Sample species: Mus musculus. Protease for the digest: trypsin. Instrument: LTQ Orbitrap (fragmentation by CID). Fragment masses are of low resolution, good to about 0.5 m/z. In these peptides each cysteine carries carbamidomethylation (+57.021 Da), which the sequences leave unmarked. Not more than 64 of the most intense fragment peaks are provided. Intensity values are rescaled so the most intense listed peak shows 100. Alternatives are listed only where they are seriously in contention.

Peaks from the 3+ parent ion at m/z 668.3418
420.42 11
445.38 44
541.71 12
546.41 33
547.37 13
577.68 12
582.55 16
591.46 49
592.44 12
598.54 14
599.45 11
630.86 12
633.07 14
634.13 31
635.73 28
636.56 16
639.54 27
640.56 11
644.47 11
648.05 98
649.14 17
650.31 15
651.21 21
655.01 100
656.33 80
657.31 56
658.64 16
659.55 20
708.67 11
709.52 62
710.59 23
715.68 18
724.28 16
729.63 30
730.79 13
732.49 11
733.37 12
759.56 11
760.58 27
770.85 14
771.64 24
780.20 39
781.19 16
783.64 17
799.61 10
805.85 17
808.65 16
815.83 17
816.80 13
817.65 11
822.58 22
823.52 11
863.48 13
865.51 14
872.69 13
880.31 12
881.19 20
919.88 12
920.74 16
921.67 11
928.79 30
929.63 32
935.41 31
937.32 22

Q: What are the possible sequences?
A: GLHTLNAVDMELYTGLQK, fairly confident

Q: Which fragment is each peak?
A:
y(4)	445.38
y(5)	546.41
y(5) M+1	547.37
b(11)++	591.46
b(12)++	648.05
y(6)	709.52
y(6) M+1	710.59
b(13)++	729.63
b(14)++	780.20
b(15)++	808.65
y(7)	822.58
y(7) M+1	823.52

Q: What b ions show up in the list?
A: b11, b12, b13, b14 and b15.

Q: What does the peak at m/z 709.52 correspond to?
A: The signal at m/z 709.52 corresponds to y(6), namely the last 6 residues (YTGLQK), charge 1+.

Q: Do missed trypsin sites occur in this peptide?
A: None were missed.

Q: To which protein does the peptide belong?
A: NT-3 growth factor receptor (Ntrk3, Q6VNS1), residues 90 to 107.